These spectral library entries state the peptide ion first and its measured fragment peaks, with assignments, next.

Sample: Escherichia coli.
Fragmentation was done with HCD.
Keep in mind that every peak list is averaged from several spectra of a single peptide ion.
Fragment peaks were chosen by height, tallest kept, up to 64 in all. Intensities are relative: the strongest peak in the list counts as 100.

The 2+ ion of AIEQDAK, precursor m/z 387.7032
101.0709 / 1 [Imm-Q]
102.0549 / 4 [Imm-E]
110.0713 / 1
114.0915 / 1
129.0660 / 6
129.1024 / 18 [y1-H2O+]
130.0864 / 9 [y1-NH3+]
147.0768 / 3
147.1130 / 21 [y1+]
157.1336 / 100 [a2+]
158.0924 / 2
159.0765 / 1 [internal DA-CO]
175.1190 / 7
185.1286 / 11 [b2+]
187.0715 / 1 [internal DA]
187.1079 / 2
195.0768 / 1
200.1395 / 4 [y2-H2O+]
201.1234 / 1 [y2-NH3+]
204.1342 / 1
205.0820 / 1
212.1032 / 4
215.1391 / 3 [internal IE-CO]
218.1501 / 37 [y2+]
222.0875 / 1
223.0715 / 2
226.0824 / 2
227.0664 / 1
240.0981 / 21 [internal EQ-H2O]
241.0818 / 2
243.1340 / 3 [internal IE]
244.0929 / 4 [internal QD]
258.1085 / 4 [internal EQ]
272.0880 / 2
272.1721 / 4
297.1198 / 1
298.1036 / 1
315.1303 / 3 [internal QDA]
315.1665 / 2 [y3-H2O+]
316.1498 / 1 [y3-NH3+]
323.1463 / 1
327.1303 / 1
333.1770 / 21 [y3+]
338.0984 / 8
343.1251 / 2
355.1250 / 30 [internal EQD-H2O]
356.1140 / 2
356.2163 / 4
369.2239 / 3
373.1354 / 8 [internal EQD]
409.1357 / 1
426.1587 / 2
443.2253 / 6 [y4-H2O+]
444.2119 / 10 [y4-NH3+]
461.2359 / 8 [y4+]
486.2197 / 1 [internal IEQD]
554.2571 / 1
555.2425 / 3
572.2678 / 18 [y5-H2O+]
590.2784 / 36 [y5+]
703.3619 / 4 [y6+]
Certainty: 99%

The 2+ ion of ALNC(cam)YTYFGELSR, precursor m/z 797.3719
115.0503 / 6
120.0809 / 10 [Imm-F]
129.1023 / 15
130.0863 / 6
132.0768 / 38
133.0430 / 8 [Imm-C(cam)]
136.0756 / 26 [Imm-Y]
147.1126 / 12
157.1335 / 77 [a2+]
158.0924 / 5 [y1-NH3+]
175.1188 / 23 [y1+]
184.0714 / 5
185.1283 / 51 [b2+]
201.1230 / 6 [internal LS]
228.1341 / 11 [internal LN]
237.1229 / 5
245.1246 / 4 [y2-NH3+]
247.0856 / 8 [internal NC(cam)-CO]
254.1495 / 3
258.0541 / 4
262.1506 / 15 [y2+]
271.1471 / 7
275.0804 / 37 [internal NC(cam)]
275.1747 / 5
296.1059 / 10 [internal C(cam)Y-CO]
299.1710 / 23 [b3+]
301.7880 / 24
303.1699 / 4
304.1286 / 2
316.1688 / 11
316.1977 / 17
324.1006 / 5 [internal C(cam)Y]
330.1078 / 3
334.1393 / 4 [internal FGE]
347.1347 / 7
368.1924 / 10
375.2346 / 20 [y3+]
388.1642 / 3 [internal LNC(cam)]
407.1374 / 5 [internal C(cam)YT-H2O]
417.2126 / 4
425.1483 / 5 [internal C(cam)YT]
438.1436 / 11 [internal NC(cam)Y]
459.2017 / 9 [b4+]
486.2337 / 6
504.1544 / 4
504.2772 / 7 [y4+]
521.1808 / 5
522.1657 / 4
561.2987 / 52 [y5+]
577.2428 / 5
708.3667 / 61 [y6+]
871.4301 / 61 [y7+]
928.4499 / 3
954.4671 / 4 [y8-H2O+]
972.4774 / 100 [y8+]
1117.5291 / 5 [y9-H2O+]
1135.5408 / 66 [y9+]
1295.5717 / 34 [y10+]
1392.5878 / 6 [y11-NH3+]
1409.6121 / 20 [y11+]
Certainty: 99%

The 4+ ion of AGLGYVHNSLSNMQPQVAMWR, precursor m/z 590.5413
169.1344 / 7
173.1289 / 5
175.1200 / 16 [y1+]
183.1138 / 5
183.1501 / 12
197.1295 / 12
198.1246 / 6
199.1088 / 4
200.1403 / 10
209.0933 / 4
211.1451 / 15
213.0874 / 12
215.1401 / 21
216.0992 / 6
217.1362 / 5
229.1184 / 4
229.1559 / 38
233.1663 / 4
242.1510 / 5 [b3+]
244.1308 / 10
299.1747 / 4 [b4+]
308.1989 / 4
325.1888 / 9 [internal PQV]
344.1774 / 11 [y2-NH3+]
361.1999 / 8 [y2+]
362.1865 / 10
434.2417 / 4
435.7205 / 7 [y7-NH3++]
444.2333 / 23 [y7++]
492.2407 / 11 [y3+]
492.7695 / 8
493.2647 / 7
541.2773 / 5 [b11-H2O++]
563.2779 / 38 [y4+]
598.2997 / 6 [b12-H2O++]
607.3044 / 5 [b12++]
658.2985 / 4
662.3474 / 41 [y5+]
664.3454 / 5
672.8258 / 4 [b13++]
698.3666 / 4 [b7+]
753.3783 / 5
773.3819 / 10 [y6-NH3+]
790.4062 / 16 [y6+]
834.4762 / 5
840.4057 / 4 [b16-H2O++]
852.4783 / 9
870.4344 / 6 [y7-NH3+]
887.4596 / 100 [y7+]
899.4405 / 8 [b9+]
953.5149 / 6
954.4528 / 4
973.4633 / 4
998.4892 / 6 [y8-NH3+]
1081.5468 / 8 [b11-H2O+]
1099.5579 / 5 [b11+]
1103.5038 / 3
1213.5997 / 10 [b12+]
1344.6451 / 4 [b13+]
Certainty: 99%

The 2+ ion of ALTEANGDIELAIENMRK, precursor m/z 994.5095
157.1341 / 40 [a2+]
175.1196 / 10
197.1291 / 8 [internal LT-H2O]
203.1033 / 10 [internal TE-CO]
213.0877 / 13 [internal TE-H2O]
215.1397 / 9 [internal LT]
231.0982 / 37 [internal TE]
268.1662 / 32 [b3-H2O+]
284.1251 / 12 [internal TEA-H2O]
286.1768 / 34 [b3+]
302.1356 / 32 [internal TEA]
303.2149 / 12 [y2+]
369.2152 / 11
373.1731 / 16
397.2097 / 40 [b4-H2O+]
415.2211 / 40 [b4+]
434.2556 / 11 [y3+]
440.2532 / 9
458.2624 / 10 [a5+]
468.2475 / 25 [b5-H2O+]
486.2581 / 18 [b5+]
548.2995 / 41 [y4+]
583.2700 / 8 [b6-NH3+]
588.2261 / 11
600.2959 / 9 [b6+]
657.3226 / 8 [b7+]
677.3414 / 78 [y5+]
733.3686 / 10
737.3138 / 8
751.8874 / 13 [y13++]
754.3394 / 9 [b8-H2O+]
755.3241 / 15 [b8-NH3+]
772.3479 / 20 [b8+]
773.3707 / 8
787.4064 / 23 [y14++]
790.4265 / 62 [y6+]
843.4275 / 9
846.4512 / 9
851.9280 / 14 [y15++]
861.4638 / 94 [y7+]
867.4236 / 8 [b9-H2O+]
885.4337 / 9 [b9+]
893.9420 / 13 [y16-NH3++]
902.4513 / 35 [y16++]
974.5479 / 73 [y8+]
976.5278 / 11
977.4996 / 11
985.5089 / 20 [precursor-H2O++]
986.0039 / 36 [precursor-NH3++]
1014.4786 / 10 [b10+]
1085.5767 / 13 [y9-H2O+]
1088.5802 / 9
1103.5912 / 100 [y9+]
1216.6757 / 77 [y10+]
1260.6284 / 10
1331.7039 / 33 [y11+]
1374.6763 / 9
1388.7250 / 89 [y12+]
1485.7432 / 19 [y13-NH3+]
1502.7700 / 93 [y13+]
1556.7794 / 13 [y14-NH3+]
1573.8060 / 56 [y14+]
1702.8499 / 17 [y15+]
1803.9038 / 12 [y16+]
Certainty: 99%

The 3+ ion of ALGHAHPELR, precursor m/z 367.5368
122.0717 / 17
129.1024 / 18
130.0867 / 10
136.0760 / 7
136.0865 / 8
138.0661 / 5
147.1124 / 10
150.0662 / 7
156.1134 / 4
157.1337 / 81 [a2+]
158.0925 / 12 [y1-NH3+]
166.0616 / 8
167.0935 / 24 [internal GH-CO]
173.2531 / 4
175.1187 / 42 [y1+]
178.0613 / 28
181.1089 / 18
185.1286 / 10 [b2+]
192.0767 / 4
195.0882 / 87 [internal GH]
199.1074 / 7 [internal PE-CO]
210.0642 / 5
210.7083 / 4
216.0457 / 4
226.1294 / 6
227.1036 / 12 [internal PE]
231.0875 / 5
244.6417 / 7
248.1144 / 17
254.1608 / 8
257.6529 / 36 [y4++]
258.1497 / 11 [y4++ M+1]
266.1248 / 43 [internal GHA]
271.1767 / 10 [y2-NH3+]
276.1556 / 5
288.2030 / 78 [y2+]
308.1718 / 13 [internal LGH]
326.1845 / 4 [y5++]
328.1515 / 13
340.1516 / 10
340.1915 / 6 [internal PEL]
346.1561 / 5
351.2155 / 5
375.1897 / 13
379.2036 / 4 [internal LGHA]
399.2329 / 5 [y3-H2O+]
403.1845 / 10 [internal GHAH]
417.2462 / 24 [y3+]
430.2330 / 12 [y7++]
441.2205 / 25
458.7422 / 17 [y8++]
497.2741 / 15 [y4-NH3+]
514.2986 / 100 [y4+]
604.8443 / 4
634.3446 / 6
651.3594 / 55 [y5+]
675.0033 / 4
722.3955 / 58 [y6+]
Certainty: 99%